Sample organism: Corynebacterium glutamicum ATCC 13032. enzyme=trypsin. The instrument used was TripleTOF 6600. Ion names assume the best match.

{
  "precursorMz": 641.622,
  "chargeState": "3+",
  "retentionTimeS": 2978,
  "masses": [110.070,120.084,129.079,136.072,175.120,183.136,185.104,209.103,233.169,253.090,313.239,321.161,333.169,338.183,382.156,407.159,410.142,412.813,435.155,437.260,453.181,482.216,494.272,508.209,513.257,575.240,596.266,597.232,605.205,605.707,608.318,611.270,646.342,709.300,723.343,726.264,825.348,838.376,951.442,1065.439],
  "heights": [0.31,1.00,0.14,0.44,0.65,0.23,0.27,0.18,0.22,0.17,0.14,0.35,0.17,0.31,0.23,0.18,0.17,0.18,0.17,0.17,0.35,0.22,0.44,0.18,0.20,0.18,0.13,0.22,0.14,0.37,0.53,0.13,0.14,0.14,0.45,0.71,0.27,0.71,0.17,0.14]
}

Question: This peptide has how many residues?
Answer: Peptide length = 17 residues.

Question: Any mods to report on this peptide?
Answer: No, none.

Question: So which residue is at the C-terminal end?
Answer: Arginine, symbol R.

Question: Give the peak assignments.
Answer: y1 = 175.120, y2 = 338.183, y4 = 494.272, y5 = 608.318, y6 = 723.343, y7 = 838.376, y8 = 951.442, b6 = 597.232, b7 = 726.264, b8 = 825.348, y2-NH3 = 321.161, int. AH = 209.103, immonium H = 110.070, immonium F = 120.084

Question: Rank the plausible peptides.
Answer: GSEAHDEVFLDDNGVYR
Certainty: near certain

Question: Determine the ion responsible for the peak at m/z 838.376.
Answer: The peak at m/z 838.376 comes from y7, that is, the last 7 residues (DDNGVYR), charge 1+.

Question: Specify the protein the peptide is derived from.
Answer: Chorismate synthase (aroC, Q9X5D0), residues 282 to 298.

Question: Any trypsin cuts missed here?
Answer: Zero missed sites.